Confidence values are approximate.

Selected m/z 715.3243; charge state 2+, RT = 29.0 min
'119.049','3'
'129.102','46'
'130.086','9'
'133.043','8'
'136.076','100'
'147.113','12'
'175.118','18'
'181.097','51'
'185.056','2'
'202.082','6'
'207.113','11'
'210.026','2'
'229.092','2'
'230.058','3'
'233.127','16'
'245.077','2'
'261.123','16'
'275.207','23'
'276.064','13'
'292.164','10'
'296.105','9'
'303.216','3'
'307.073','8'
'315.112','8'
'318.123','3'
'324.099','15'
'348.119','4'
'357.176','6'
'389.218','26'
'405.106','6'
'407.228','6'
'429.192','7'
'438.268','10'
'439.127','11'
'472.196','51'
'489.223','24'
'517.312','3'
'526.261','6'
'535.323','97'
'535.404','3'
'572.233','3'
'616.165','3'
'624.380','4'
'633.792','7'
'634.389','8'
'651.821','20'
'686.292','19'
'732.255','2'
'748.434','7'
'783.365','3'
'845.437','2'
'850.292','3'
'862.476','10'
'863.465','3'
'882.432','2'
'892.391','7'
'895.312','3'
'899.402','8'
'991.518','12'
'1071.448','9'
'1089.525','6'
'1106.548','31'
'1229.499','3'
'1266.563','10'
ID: YC(cam)DENNVPYKK
Estimated confidence: 0.99
Could also be: none
PTMs: carbamidomethylation on C2 | Monoisotopic mass: 1428.6344 Da | Backbone bonds with an ion: 10 of 10 | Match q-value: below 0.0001 | Protein match: L-2-hydroxyglutarate dehydrogenase, mitochondrial (MEDL_41068, A0A8S3TBA5) | Residues: 63-73 | Species: Mytilus edulis | Residues whose order the peaks leave open: none
Assigned peaks:
147.113 y1
275.207 y2
438.268 y3
535.323 y4
634.389 y5
748.434 y6
862.476 y7
991.518 y8
1106.548 y9
1266.563 y10
633.792 y10++
324.099 b2
439.127 b3
895.312 b7
129.102 y1-H2O
130.086 y1-NH3
517.312 y4-H2O
1089.525 y9-NH3
296.105 a2
229.092 int. NN
233.127 int. PY-CO
245.077 int. DE
261.123 int. PY
276.064 int. C(cam)D
292.164 int. YK
389.218 int. PYK
405.106 int. C(cam)DE
133.043 imm. C(cam)
136.076 imm. Y

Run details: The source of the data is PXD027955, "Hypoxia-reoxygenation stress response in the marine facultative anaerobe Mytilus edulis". This one is from Mytilus edulis. Proteins were proteolysed with trypsin. Acquisition was done on Q Exactive.